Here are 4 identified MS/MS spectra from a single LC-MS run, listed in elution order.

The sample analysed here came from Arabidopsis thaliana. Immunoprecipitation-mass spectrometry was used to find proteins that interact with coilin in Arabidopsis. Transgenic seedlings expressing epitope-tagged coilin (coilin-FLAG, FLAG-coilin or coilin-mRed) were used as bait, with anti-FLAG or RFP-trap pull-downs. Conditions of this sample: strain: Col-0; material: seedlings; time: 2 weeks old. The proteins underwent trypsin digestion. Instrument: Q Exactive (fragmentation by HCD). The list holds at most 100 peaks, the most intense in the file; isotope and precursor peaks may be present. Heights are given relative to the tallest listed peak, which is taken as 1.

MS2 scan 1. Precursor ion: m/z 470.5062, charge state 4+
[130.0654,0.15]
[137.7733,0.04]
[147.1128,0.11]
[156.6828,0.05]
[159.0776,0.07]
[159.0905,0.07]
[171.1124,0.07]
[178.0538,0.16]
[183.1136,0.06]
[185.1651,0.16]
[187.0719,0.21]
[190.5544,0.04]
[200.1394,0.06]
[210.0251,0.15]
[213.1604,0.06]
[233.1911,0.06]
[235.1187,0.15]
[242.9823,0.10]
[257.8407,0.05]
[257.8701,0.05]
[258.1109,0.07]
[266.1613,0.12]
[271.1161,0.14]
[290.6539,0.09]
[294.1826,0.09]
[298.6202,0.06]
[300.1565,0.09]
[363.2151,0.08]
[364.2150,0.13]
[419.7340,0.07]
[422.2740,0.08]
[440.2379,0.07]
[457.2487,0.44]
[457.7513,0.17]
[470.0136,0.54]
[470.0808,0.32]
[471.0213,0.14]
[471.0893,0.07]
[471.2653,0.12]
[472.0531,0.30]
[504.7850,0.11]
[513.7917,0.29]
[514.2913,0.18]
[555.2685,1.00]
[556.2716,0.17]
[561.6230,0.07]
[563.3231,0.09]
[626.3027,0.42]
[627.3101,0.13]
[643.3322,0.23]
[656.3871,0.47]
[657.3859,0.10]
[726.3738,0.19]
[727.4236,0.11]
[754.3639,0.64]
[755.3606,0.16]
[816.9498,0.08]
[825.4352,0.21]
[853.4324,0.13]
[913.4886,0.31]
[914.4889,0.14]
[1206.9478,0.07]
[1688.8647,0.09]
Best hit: NNPGFIVRKVYDTVEK
Match confidence: 0.90
Runners-up: -
Fragment annotation:
y1	147.11
b9-H2O++	504.79
b9++	513.79
b9++ isotope	514.29
b10++	563.32
b6-NH3	626.30
b6-NH3 isotope	627.31
b6	643.33
y6	754.36
y6 isotope	755.36
y14-H2O++	816.95
y7	853.43

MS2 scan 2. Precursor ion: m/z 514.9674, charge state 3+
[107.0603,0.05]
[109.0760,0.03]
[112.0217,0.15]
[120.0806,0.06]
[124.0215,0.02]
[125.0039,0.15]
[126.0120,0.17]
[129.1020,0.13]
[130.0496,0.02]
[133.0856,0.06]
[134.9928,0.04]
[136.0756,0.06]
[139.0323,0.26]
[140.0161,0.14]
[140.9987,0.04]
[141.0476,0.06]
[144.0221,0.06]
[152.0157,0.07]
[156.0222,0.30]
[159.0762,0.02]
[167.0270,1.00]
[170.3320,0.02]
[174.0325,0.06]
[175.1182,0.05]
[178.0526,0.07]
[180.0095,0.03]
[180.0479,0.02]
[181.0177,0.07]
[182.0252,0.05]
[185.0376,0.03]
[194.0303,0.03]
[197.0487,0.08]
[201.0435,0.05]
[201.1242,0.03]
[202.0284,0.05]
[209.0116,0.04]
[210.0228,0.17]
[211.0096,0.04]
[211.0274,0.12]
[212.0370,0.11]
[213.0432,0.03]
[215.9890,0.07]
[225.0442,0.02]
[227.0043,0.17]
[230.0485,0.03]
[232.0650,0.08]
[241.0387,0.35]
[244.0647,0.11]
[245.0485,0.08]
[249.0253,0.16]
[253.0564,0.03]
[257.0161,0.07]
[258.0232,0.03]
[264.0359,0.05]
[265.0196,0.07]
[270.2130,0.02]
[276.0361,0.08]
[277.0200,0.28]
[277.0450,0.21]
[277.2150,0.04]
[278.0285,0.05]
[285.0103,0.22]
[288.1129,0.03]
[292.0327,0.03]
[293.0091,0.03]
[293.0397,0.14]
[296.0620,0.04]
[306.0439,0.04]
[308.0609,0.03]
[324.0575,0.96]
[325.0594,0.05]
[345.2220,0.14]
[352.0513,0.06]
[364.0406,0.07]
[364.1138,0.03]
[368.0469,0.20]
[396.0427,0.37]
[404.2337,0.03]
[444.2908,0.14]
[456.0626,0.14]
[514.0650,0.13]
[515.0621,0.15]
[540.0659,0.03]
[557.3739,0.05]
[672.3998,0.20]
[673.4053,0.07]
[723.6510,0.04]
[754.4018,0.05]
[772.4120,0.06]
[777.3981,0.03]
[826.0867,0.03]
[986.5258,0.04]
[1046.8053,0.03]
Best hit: GTVKVGETVDLVGLR
Match confidence: 0.90
Runners-up: -
Fragment annotation:
b2	159.08
y1	175.12
y3	345.22
y4	444.29
y5	557.37
y6	672.40
y6 isotope	673.41
b8-H2O	754.40
b8	772.41

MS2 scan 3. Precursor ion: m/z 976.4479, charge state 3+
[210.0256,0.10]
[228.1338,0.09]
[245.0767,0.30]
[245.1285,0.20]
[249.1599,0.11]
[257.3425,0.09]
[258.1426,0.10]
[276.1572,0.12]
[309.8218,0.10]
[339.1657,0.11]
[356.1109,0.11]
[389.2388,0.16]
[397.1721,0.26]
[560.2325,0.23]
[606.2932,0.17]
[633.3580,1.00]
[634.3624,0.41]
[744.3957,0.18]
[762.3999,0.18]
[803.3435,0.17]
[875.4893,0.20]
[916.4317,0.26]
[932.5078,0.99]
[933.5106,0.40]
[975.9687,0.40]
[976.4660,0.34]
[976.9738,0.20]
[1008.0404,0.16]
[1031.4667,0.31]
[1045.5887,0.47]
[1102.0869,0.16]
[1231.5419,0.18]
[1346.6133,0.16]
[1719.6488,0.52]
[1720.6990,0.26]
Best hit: (-17.03)-QGLDYKDIDAEDEEDYLGIEPFIEK
Match confidence: 0.99
Runners-up: -
Fragment annotation:
internal ED	245.08
internal PF	245.13
y2-H2O	258.14
y2	276.16
y3	389.24
b4	397.17
b5	560.23
y5	633.36
y5 isotope	634.36
y6-H2O	744.40
y6	762.40
b7	803.34
y7	875.49
b8	916.43
y8	932.51
y8 isotope	933.51
b9	1031.47
y9	1045.59
b11	1231.54

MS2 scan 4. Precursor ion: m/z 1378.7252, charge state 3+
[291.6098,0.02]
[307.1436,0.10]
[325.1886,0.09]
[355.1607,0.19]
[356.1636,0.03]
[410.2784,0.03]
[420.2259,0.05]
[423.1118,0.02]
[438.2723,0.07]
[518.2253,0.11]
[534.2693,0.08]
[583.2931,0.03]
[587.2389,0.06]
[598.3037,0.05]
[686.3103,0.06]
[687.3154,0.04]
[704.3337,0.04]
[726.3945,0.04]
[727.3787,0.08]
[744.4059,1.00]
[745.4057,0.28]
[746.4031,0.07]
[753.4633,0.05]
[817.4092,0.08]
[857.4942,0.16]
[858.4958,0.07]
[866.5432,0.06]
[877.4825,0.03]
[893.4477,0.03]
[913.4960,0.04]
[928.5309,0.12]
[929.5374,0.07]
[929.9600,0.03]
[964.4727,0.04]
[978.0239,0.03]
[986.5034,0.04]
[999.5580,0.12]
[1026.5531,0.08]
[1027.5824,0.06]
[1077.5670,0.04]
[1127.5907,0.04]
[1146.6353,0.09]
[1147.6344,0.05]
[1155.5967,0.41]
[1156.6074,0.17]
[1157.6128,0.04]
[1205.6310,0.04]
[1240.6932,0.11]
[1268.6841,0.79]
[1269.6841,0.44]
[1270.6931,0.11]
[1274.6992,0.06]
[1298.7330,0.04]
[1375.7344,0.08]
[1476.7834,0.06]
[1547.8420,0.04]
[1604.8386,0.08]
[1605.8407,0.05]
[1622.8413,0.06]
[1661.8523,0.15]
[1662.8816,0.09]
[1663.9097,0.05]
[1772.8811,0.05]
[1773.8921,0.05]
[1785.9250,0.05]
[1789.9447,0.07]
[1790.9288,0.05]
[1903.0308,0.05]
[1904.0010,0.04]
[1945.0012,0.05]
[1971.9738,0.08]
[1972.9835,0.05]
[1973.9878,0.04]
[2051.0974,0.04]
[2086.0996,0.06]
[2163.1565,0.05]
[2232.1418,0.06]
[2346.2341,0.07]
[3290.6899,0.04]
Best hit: AESDLRQLLEIPQEYSVLFLQGGATTQFAALPLNLC(+57.02)K
Match confidence: 0.99
Runners-up: -
Fragment annotation:
y2	307.14
internal PLN	325.19
internal PQE	355.16
internal PQE isotope	356.16
y3	420.23
internal LPLN	438.27
internal PQEY	518.23
y4	534.27
internal PLNLC(+57.02)	598.30
y6-NH3	727.38
y6	744.41
y6 isotope	745.41
y6 2nd isotope	746.40
y7	857.49
y7 isotope	858.50
b15++	893.45
y8	928.53
y8 isotope	929.54
b17++	986.50
y9	999.56
b9	1026.55
y10	1146.64
y10 isotope	1147.63
b10	1155.60
b10 isotope	1156.61
b10 2nd isotope	1157.61
a11	1240.69
b11	1268.68
b11 isotope	1269.68
b11 2nd isotope	1270.69
y11	1274.70
y12	1375.73
y13	1476.78
y14	1547.84
y15	1604.84
y15 isotope	1605.84
b14	1622.84
y16	1661.85
y17-NH3	1772.88
y17-NH3 isotope	1773.89
b15	1785.93
y17	1789.94
y18	1903.03
b17	1971.97
b17 isotope	1972.98
b17 2nd isotope	1973.99
y20	2163.16
b19	2232.14